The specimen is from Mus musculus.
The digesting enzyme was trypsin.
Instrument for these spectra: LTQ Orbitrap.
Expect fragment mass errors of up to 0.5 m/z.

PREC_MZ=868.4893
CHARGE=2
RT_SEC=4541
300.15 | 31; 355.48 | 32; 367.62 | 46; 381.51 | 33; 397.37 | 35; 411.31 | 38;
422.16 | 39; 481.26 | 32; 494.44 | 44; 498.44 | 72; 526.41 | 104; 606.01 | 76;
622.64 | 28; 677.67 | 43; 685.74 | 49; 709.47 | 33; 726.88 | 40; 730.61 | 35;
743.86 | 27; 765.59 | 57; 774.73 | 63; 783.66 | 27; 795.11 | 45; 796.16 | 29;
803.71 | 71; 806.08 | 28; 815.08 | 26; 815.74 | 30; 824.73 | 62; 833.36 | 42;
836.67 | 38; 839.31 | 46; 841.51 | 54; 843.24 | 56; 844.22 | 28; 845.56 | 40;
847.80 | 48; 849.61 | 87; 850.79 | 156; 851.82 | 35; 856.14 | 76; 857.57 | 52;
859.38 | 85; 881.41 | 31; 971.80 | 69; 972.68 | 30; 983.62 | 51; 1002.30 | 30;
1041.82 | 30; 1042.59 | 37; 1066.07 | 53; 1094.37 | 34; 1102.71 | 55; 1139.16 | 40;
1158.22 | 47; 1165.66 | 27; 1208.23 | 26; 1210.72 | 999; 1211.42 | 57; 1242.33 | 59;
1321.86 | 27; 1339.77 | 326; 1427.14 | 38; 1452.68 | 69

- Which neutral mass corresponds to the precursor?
  (m/z − 1.00728) × 2 = 1734.964 Da.

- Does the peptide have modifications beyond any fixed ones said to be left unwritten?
  Yep: a heavy SILAC label on R16.

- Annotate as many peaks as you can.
  494.44 y4
857.57 y7 +SYL
1042.59 y9 +AN
1210.72 y11 +PA
606.01 y11^2
1339.77 y12 +E
397.37 b4
526.41 b5 +E
765.59 b8 +PAA
498.44 a5
859.38 precursor-18^2

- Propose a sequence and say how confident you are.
  GLLIEPAANSYLLAER[Label:13C(6)]
Posterior probability: 99%